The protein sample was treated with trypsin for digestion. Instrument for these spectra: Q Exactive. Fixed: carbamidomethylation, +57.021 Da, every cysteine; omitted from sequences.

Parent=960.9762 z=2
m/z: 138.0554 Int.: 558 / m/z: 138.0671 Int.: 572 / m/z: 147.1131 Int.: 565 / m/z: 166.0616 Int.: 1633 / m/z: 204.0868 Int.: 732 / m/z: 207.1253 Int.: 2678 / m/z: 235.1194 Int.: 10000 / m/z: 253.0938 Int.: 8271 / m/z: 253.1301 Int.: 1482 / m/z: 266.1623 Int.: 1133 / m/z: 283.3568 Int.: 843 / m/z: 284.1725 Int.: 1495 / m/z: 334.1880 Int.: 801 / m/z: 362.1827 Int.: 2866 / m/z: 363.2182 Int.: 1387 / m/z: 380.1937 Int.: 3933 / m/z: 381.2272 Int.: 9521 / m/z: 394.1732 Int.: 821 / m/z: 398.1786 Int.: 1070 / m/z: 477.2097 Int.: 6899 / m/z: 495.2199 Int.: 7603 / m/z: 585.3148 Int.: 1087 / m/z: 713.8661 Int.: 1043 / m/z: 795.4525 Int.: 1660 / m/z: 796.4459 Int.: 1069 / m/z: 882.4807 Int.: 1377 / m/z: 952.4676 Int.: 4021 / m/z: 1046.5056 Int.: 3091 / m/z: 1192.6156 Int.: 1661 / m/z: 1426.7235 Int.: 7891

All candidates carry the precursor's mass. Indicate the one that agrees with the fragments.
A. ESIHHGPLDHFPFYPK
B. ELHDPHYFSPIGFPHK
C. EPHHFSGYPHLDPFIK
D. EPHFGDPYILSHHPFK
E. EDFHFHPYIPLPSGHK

Choice B, ELHDPHYFSPIGFPHK. The b and y ions that match come to 1 for A, 11 for B, 1 for C, 1 for D and 2 for E.

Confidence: confident
Identified fragments: y1 = 147.1131; int PH-CO = 207.1253; int PH = 235.1194; int HD = 253.0938; y2-H2O = 266.1623; y2 = 284.1725; b3-H2O = 362.1827; b3 = 380.1937; y3 = 381.2272; b4-H2O = 477.2097; b4 = 495.2199; y5 = 585.3148; y12²⁺ = 713.8661; y7 = 795.4525; y8 = 882.4807; parent-NH3²⁺ = 952.4676; y10 = 1192.6156; y12 = 1426.7235